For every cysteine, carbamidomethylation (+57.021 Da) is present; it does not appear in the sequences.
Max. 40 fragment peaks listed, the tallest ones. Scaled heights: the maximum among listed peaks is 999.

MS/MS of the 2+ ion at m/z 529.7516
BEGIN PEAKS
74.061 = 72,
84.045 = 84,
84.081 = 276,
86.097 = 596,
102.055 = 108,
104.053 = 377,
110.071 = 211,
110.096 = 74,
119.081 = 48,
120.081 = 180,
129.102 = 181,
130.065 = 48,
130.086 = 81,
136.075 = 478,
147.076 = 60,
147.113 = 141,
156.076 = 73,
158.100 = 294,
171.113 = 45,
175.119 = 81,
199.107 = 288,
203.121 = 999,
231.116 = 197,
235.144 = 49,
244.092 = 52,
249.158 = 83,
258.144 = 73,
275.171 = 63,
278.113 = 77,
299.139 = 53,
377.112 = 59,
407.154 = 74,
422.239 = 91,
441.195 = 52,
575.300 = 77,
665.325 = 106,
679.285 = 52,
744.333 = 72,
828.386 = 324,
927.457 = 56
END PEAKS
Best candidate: MVYNEFQK
Conf.: 99%
Monoisotopic mass: 1057.4903 Da
Matched intensity: 63%
Organism: Homo sapiens
Order taken from the database: N4-E5
Ions assigned: y(1) 147.113; y(2) 275.171; y(3) 422.239; y(5) 665.325; y(6) 828.386; y(7) 927.457; b(2) 231.116; y(1)-18 129.102; y(1)-17 130.086; y(2)-17 258.144; a(2) 203.121; internal-NE 244.092; internal-YN 278.113; internal-YNE 407.154; imm E-18 84.045; imm K-17 84.081; imm E 102.055; imm M 104.053; imm F 120.081; imm Y 136.075

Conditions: The material is from Homo sapiens. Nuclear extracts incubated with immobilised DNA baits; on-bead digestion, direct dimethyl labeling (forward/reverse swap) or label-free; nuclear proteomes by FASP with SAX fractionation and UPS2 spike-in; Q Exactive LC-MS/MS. Recorded for this sample: strain: K562; treatment: none (nuclear proteome); extract: nuclear extract, FASP digest; method: label-free, SAX fractionation; fraction: SAX pH 6. Fragmentation: HCD.